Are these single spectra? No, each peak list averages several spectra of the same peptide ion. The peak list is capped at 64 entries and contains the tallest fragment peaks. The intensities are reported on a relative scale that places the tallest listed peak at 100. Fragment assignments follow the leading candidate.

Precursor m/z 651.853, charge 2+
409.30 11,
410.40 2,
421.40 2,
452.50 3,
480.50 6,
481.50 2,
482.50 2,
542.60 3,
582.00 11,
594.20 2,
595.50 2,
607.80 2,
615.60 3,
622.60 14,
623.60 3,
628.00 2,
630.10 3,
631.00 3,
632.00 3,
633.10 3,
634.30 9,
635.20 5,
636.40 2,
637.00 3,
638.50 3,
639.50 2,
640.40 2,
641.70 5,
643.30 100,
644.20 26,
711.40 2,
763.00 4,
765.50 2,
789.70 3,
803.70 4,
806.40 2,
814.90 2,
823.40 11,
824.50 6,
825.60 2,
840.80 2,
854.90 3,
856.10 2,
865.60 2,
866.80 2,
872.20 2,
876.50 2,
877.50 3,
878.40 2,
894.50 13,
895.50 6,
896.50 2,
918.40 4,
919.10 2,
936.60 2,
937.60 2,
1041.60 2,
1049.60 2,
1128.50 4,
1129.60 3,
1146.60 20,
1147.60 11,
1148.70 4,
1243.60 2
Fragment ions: 409.30 -> y_3+ +FSR | 823.40 -> y_7+ | 936.60 -> y_8+ +I | 1146.60 -> y_10+ +PI | 480.50 -> b_4+ | 634.30 -> b_6+ +PG | 765.50 -> b_7+ +M | 894.50 -> b_8+ +E | 1041.60 -> b_9+ +F | 806.40 -> y_7-NH3+ | 918.40 -> y_8-H2O+ | 876.50 -> b_8-H2O+ | 877.50 -> b_8-NH3+ | 643.30 -> p-H2O++ | 410.40 -> y_3+ iso1 | 481.50 -> b_4+ iso1 | 824.50 -> y_7+ iso1 | 878.40 -> b_8-NH3+ iso1 | 895.50 -> b_8+ iso1 | 1147.60 -> y_10+ iso1
Top hit: RPIIPGMEFSR
Match probability: 99%
Other candidates: n/a
Modifications: none | Theoretical neutral mass: 1301.6914 Da | Bonds covered: 7 of 10 | Organism: Rattus norvegicus

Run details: Derived from Rattus norvegicus. Fragmentation by CID. Expect fragment mass errors of up to 0.5 m/z.